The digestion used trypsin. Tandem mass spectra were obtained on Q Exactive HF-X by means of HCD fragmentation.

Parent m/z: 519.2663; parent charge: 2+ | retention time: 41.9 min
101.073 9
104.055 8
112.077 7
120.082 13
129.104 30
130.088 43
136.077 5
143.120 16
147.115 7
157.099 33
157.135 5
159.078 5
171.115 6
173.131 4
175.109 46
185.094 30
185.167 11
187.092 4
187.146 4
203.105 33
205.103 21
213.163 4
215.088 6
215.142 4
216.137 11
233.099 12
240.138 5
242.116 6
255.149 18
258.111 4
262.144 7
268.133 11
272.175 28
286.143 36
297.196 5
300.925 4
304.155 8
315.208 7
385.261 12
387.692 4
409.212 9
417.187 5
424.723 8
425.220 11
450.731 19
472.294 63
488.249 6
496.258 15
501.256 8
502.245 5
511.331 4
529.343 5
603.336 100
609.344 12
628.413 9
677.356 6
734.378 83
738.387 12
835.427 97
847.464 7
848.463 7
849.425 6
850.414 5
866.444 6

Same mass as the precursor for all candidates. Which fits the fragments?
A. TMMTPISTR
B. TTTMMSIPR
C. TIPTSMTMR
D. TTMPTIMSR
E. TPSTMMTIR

B fits best. The matched b and y ions number 1 for A, 8 for B, 1 for C, 2 for D and 1 for E.

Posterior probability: 0.99
Peaks accounted for:
Imm-M: 104.06
a2: 175.11
b2-H2O: 185.09
b2: 203.11
int. TM-CO: 205.10
int. TM-H2O: 215.09
int. TM: 233.10
y2-NH3: 255.15
y2: 272.18
b3-H2O: 286.14
b3: 304.16
y3: 385.26
y7-H2O++: 409.21
b4-H2O: 417.19
y4: 472.29
y5: 603.34
y6: 734.38
y7: 835.43
Probably mixed in: GLQEIASYR (2+), giving b2 171.12, y3 425.22, y4 496.26, y5 609.34, y6 738.39, y7 866.44